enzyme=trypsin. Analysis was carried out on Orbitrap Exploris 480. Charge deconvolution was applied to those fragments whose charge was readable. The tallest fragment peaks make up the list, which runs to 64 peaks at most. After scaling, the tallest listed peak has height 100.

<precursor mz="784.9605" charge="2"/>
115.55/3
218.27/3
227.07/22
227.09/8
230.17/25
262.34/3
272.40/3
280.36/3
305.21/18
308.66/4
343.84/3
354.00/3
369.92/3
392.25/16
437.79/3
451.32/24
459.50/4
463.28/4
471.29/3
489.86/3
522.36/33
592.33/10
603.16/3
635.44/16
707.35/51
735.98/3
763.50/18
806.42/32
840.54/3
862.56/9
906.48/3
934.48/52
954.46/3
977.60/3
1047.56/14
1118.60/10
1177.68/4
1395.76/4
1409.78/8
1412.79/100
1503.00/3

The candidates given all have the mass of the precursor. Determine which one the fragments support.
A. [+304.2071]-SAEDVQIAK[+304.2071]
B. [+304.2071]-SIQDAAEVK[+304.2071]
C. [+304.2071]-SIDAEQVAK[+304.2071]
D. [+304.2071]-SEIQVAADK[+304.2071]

A
b and y ions matched to peaks: 15 for A, 4 for B, 6 for C and 4 for D.

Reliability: 0.99
Peak annotations: 305.21 (cleaved tag), 392.25 (b1), 451.32 (y1), 463.28 (b2), 522.36 (y2), 592.33 (b3), 635.44 (y3), 707.35 (b4), 763.50 (y4), 806.42 (b5), 862.56 (y5), 906.48 (a6), 934.48 (b6), 977.60 (y6), 1047.56 (b7), 1118.60 (b8), 1177.68 (y8)